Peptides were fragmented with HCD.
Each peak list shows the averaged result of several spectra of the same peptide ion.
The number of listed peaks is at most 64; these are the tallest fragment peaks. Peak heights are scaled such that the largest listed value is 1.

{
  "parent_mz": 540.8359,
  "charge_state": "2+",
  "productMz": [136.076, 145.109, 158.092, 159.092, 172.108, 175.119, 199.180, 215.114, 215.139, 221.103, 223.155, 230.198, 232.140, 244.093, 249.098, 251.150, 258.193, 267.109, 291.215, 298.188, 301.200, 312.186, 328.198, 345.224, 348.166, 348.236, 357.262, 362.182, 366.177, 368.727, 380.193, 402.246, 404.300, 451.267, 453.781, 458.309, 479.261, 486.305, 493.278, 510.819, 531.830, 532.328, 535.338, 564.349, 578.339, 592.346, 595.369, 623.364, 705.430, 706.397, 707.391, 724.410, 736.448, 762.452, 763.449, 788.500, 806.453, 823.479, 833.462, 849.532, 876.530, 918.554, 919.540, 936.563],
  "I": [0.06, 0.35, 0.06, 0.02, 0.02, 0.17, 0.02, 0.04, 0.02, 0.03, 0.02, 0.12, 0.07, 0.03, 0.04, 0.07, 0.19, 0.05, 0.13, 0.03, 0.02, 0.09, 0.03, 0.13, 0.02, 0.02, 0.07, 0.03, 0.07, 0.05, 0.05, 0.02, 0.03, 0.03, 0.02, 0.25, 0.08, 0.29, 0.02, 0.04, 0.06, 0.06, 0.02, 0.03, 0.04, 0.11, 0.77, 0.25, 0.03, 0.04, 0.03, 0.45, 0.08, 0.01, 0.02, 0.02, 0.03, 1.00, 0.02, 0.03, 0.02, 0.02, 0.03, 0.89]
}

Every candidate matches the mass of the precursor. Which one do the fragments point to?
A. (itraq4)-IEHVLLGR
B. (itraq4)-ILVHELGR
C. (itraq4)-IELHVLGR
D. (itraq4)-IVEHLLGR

D, (itraq4)-IVEHLLGR. b and y ions matched in the spectrum: 12 for A, 9 for B, 9 for C and 17 for D.

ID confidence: high
Assigned peaks: 175.12 [y1]; 232.14 [y2]; 345.22 [y3]; 458.31 [y4]; 595.37 [y5]; 298.19 [y5 2+]; 724.41 [y6]; 823.48 [y7]; 258.19 [b1]; 357.26 [b2]; 486.31 [b3]; 623.36 [b4]; 312.19 [b4 2+]; 736.45 [b5]; 368.73 [b5 2+]; 849.53 [b6]; 453.78 [b7 2+]; 158.09 [y1-NH3]; 215.11 [y2-NH3]; 328.20 [y3-NH3]; 578.34 [y5-NH3]; 706.40 [y6-H2O]; 707.39 [y6-NH3]; 806.45 [y7-NH3]; 230.20 [a1]; 531.83 [prec-H2O 2+]; 532.33 [prec-NH3 2+]; 223.16 [internal-HL-CO]; 249.10 [internal-EH-H2O]; 251.15 [internal-HL]; 267.11 [internal-EH]; 348.17 [internal-VEH-H2O]; 362.18 [internal-EHL-H2O]; 366.18 [internal-VEH]; 380.19 [internal-EHL]; 479.26 [internal-VEHL]; 493.28 [internal-EHLL]; 145.11 [tag ion]